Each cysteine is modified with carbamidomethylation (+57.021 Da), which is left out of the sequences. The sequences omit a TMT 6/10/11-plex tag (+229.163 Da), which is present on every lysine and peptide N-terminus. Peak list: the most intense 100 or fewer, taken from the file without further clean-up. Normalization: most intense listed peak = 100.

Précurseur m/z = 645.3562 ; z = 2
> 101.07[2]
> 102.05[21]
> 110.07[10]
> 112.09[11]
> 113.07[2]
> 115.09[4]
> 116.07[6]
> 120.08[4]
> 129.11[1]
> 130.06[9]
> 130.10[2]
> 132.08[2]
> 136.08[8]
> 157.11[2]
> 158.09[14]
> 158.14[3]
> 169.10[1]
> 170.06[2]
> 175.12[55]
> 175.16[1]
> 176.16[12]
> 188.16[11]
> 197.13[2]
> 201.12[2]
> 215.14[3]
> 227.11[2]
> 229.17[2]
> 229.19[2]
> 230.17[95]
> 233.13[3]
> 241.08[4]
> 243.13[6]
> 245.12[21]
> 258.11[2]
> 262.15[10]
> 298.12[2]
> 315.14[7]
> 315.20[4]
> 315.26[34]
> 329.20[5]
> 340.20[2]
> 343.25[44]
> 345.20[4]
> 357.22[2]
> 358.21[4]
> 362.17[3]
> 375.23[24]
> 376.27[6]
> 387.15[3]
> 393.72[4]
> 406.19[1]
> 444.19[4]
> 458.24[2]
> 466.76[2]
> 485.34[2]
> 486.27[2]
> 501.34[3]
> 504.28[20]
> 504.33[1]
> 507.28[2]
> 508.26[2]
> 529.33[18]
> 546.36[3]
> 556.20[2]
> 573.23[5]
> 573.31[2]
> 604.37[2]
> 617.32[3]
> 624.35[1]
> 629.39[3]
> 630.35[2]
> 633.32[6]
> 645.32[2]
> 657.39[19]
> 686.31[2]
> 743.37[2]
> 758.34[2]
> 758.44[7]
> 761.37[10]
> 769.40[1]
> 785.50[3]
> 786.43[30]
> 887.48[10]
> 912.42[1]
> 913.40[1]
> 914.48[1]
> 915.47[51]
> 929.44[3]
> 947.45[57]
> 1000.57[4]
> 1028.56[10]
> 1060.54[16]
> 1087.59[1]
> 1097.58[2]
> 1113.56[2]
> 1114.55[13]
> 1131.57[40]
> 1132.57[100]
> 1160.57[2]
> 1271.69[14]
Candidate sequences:
* IWQEEISR (high)
Mods: only the fixed ones
Formula: C55[13C]4H93N14[15N]O17
Monoisotopic mass: 1288.6978 Da
Precursor mass error: +0.0 ppm
Explained intensity: 64%
Taxon: Nematostella vectensis
Residues the ladder does not order: none
Assigned peaks: 101.07 [immonium Q], 102.05 [immonium E], 112.09 [immonium R-NH3], 129.11 [immonium R], 157.11 [y(1)-H2O], 158.09 [y(1)-NH3], 175.12 [y(1)], 201.12 [int. IS], 215.14 [int. EI-CO], 230.17 [intact tag], 243.13 [int. EI], 245.12 [y(2)-NH3], 258.11 [int. QE], 262.15 [y(2)], 315.14 [int. WQ], 315.26 [a(1)], 343.25 [b(1)], 357.22 [y(3)-H2O], 358.21 [y(3)-NH3], 375.23 [y(3)], 387.15 [int. QEE], 444.19 [int. WQE], 486.27 [y(4)-H2O], 501.34 [a(2)], 504.28 [y(4)], 529.33 [b(2)], 573.23 [int. WQEE], 629.39 [a(3)], 633.32 [y(5)], 657.39 [b(3)], 743.37 [y(6)-H2O], 758.44 [a(4)], 761.37 [y(6)], 769.40 [b(4)-NH3], 786.43 [b(4)], 887.48 [a(5)], 915.47 [b(5)], 929.44 [y(7)-H2O], 947.45 [y(7)], 1000.57 [a(6)], 1028.56 [b(6)], 1097.58 [b(7)-H2O]

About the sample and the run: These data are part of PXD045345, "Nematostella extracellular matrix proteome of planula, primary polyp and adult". The sample was prepared from Nematostella vectensis. Conditions of this sample: material: decellularized mesoglea (extracellular matrix). The peptides come from proteins digested with trypsin. Instrument = Q Exactive.